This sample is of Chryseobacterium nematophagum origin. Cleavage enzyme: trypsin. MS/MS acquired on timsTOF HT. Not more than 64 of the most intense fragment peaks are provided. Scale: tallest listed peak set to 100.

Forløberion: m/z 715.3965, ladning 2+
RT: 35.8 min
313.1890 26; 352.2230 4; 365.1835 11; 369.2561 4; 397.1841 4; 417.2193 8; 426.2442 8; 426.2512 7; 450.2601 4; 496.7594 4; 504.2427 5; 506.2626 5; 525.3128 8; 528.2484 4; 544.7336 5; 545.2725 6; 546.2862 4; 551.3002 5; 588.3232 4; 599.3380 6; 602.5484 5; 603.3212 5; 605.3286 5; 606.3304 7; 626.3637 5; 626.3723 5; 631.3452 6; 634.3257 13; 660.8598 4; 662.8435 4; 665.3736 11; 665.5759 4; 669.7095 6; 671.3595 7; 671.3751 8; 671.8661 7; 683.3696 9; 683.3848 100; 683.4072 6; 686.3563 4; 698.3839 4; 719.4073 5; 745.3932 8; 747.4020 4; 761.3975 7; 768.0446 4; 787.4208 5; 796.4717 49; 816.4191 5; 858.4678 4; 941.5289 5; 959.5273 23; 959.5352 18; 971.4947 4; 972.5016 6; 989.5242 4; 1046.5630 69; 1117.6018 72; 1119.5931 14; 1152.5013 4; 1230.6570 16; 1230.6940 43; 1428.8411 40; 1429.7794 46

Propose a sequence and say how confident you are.
AQLASYLGTVAAHK
Certainty: 99%

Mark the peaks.
y4	426.2442
y5	525.3128
y6	626.3637
y7	683.3848
y8	796.4717
y9	959.5273
y10	1046.5630
y11	1117.6018
y12	1230.6940
b3	313.1890
b6	634.3257
b7	747.4020
y7-H2O	665.3736
y9-H2O	941.5289
y13-NH3++	671.3595
a7	719.4073
prec	1429.7794
y13-NH3++ isotope	671.8661